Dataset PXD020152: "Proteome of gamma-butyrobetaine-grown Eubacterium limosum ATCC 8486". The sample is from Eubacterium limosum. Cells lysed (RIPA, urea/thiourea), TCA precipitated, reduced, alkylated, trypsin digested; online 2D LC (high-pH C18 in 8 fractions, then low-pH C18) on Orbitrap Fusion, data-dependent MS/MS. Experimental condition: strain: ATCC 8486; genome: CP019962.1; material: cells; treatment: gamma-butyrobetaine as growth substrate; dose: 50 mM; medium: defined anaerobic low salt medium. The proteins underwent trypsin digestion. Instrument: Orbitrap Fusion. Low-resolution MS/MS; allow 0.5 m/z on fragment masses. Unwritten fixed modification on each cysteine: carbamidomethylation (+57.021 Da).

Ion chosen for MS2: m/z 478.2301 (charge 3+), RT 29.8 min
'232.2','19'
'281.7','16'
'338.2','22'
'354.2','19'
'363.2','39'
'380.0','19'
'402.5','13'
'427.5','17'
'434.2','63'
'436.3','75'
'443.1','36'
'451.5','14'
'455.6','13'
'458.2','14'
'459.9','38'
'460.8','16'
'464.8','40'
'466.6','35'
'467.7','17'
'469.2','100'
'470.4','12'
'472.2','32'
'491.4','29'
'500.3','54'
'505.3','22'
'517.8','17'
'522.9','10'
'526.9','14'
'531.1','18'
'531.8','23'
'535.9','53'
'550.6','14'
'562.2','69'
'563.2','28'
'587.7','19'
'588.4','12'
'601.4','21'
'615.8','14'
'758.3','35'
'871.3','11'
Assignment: EEIEEQLGAAMGR
P(correct): 0.99
Runners-up: n/a
PTMs: none | Theoretical neutral mass: 1431.6664 Da | Matched intensity: 68% | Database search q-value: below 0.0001 | Protein: V-type ATP synthase subunit D (atpD, A0AAC9QX93) | Observed mass: 1431.668 Da | Residues the ladder does not order: G12-R13
Peak assignments: {"436.3": "b_7++", "562.2": "y_6+", "434.2": "y_4+", "500.3": "b_9++", "535.9": "b_10++", "464.8": "b_8++", "363.2": "y_3+", "758.3": "b_6+", "466.6": "y_9++", "472.2": "precursor-H2O+++", "491.4": "b_9-H2O++", "563.2": "y_6+ iso1", "338.2": "y_7++", "505.3": "y_5+", "601.4": "b_11++", "587.7": "y_11++", "232.2": "y_2+", "380.0": "b_6++", "354.2": "b_3-H2O+", "531.1": "y_10++", "281.7": "y_6++", "526.9": "b_10-H2O++", "402.5": "y_8++", "871.3": "b_7+"}